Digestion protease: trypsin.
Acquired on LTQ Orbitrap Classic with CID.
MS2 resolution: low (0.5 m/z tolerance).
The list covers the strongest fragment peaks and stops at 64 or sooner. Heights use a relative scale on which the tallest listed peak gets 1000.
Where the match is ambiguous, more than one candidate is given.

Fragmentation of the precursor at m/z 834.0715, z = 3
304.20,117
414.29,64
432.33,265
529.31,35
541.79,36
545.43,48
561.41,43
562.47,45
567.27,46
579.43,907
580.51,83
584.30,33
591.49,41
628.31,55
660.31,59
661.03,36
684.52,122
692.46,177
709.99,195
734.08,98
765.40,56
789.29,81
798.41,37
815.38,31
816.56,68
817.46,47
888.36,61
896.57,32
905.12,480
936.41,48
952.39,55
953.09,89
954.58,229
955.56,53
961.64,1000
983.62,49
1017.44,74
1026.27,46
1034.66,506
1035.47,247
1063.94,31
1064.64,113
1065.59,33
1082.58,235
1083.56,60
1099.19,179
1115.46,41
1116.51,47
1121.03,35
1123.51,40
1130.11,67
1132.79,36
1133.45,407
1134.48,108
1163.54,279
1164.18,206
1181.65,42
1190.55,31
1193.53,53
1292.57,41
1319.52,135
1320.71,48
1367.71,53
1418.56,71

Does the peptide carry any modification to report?
No, there is none to report.

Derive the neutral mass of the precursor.
The calculation (m/z − 1.00728) × 3 returns 2499.193 Da.

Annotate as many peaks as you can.
mz,ion
304.20,y2
432.33,y3
579.43,y4
692.46,y5
954.58,y7
1082.58,y8
541.79,y8^2
1181.65,y9
591.49,y9^2
1367.71,y11
684.52,y11^2
734.08,y12^2
798.41,y13^2
1130.11,y19^2
584.30,b5
1034.66,b9
1133.45,b10
1190.55,b11
1319.52,b12
1418.56,b13
709.99,b13^2
905.12,b16^2
961.64,b17^2
1099.19,b19^2
414.29,y3-H2O
561.41,y4-H2O
936.41,y7-H2O
888.36,b8-NH3
1017.44,b9-NH3
1064.64,y8-H2O or y18-H2O^2
1163.54,b20^2 or y9-H2O
580.51,y4 iso1
955.56,y7 iso1
1035.47,b9 iso1
1083.56,y8 iso1
1134.48,b10 iso1
1320.71,b12 iso1

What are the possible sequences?
IQLNDSYAEVGEVQDFIFQER
Certainty: high
Other candidates: none found

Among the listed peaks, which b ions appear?
b5, b9, b10, b11, b12, b13, b16, b17 and b19.

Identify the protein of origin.
Biopolymer transport protein (BatF92_33540, A0A0P0FK63), residues 85 to 105.

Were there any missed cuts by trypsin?
No missed sites.

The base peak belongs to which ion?
m/z 961.64 represents b17^2, namely the first 17 residues (IQLNDSYAEVGEVQDFI), charge 2+.